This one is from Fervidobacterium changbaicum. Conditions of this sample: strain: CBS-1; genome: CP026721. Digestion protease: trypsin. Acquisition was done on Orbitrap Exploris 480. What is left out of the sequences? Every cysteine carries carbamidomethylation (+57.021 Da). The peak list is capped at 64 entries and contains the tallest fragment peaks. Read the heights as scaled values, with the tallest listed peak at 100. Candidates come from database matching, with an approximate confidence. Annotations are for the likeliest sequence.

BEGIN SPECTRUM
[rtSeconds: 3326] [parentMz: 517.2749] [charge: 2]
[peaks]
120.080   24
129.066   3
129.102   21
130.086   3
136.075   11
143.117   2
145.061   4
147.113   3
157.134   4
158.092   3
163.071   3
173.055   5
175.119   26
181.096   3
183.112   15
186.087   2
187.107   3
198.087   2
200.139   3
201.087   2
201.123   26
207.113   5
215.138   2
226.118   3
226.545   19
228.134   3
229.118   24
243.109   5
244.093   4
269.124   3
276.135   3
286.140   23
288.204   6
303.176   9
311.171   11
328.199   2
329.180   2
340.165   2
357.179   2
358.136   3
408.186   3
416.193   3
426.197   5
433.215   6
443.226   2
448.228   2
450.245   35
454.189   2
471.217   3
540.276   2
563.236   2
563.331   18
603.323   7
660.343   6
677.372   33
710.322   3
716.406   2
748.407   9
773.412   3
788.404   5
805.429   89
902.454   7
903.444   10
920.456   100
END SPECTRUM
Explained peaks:
175.119,y1
303.176,y2
450.245,y3
563.331,y4
677.372,y5
748.407,y6
805.429,y7
920.456,y8
229.118,b2
286.140,b3
357.179,b4
471.217,b5
158.092,y1-NH3
433.215,y3-NH3
660.343,y5-NH3
788.404,y7-NH3
902.454,y8-H2O
454.189,b5-NH3
201.123,a2
329.180,a4
443.226,a5
129.066,internal GA
145.061,internal DG-CO
173.055,internal DG
186.087,internal AN
200.139,internal NL-CO
228.134,internal NL
243.109,internal GAN
244.093,internal DGA
276.135,internal FQ
358.136,internal DGAN
120.080,immonium F
Possible peptides:
#1 IDGANLFQR (very high, 99%)
Formula: C45H72N14O14
Calculated monoisotopic mass: 1032.5352 Da
Share of listed intensity explained: 75%
Backbone bonds with an ion: 8 of 8
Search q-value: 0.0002
Protein: Sugar ABC transporter permease (CBS1_00230, A0ABX5QU40)
Protein positions: 182-190
Species: Fervidobacterium changbaicum
Stretches of unproven order: none